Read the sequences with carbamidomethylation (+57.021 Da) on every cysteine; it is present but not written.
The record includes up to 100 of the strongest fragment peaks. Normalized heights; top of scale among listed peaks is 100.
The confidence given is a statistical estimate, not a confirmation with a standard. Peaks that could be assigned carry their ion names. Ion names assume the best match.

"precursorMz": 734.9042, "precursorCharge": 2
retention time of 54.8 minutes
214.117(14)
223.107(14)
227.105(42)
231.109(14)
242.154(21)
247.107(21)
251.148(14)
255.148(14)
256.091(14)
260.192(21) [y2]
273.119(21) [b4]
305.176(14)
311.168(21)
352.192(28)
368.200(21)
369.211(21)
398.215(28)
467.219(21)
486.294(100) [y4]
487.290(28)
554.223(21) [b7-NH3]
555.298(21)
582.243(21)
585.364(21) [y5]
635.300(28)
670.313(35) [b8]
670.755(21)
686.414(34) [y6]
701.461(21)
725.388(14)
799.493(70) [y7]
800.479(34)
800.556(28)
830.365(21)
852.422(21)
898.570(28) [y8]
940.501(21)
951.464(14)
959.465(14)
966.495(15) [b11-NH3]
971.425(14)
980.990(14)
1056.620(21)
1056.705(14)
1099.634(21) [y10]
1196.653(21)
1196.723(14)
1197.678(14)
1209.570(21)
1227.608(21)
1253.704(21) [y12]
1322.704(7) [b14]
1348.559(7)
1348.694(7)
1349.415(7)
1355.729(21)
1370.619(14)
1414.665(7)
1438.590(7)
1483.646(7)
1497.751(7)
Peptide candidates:
1. SGAGPSNVLTVPEIK - 0.99
Molecular formula: C64H109N17O22 | Theoretical neutral mass: 1467.7933 Da | Precursor error: +0.4 ppm | Share of listed intensity explained: 32% | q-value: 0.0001 | Neutral mass: 1467.794 Da

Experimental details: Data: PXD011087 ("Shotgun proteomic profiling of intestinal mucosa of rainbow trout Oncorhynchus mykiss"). This sample is of Oncorhynchus mykiss origin. The sample: material: posterior intestinal mucosa; treatment: mock exposure (sterile tryptic soya broth); time: 3 days post exposure; extract: FASP tryptic digest. Proteolysis was carried out with trypsin. Acquisition instrument: TripleTOF 5600.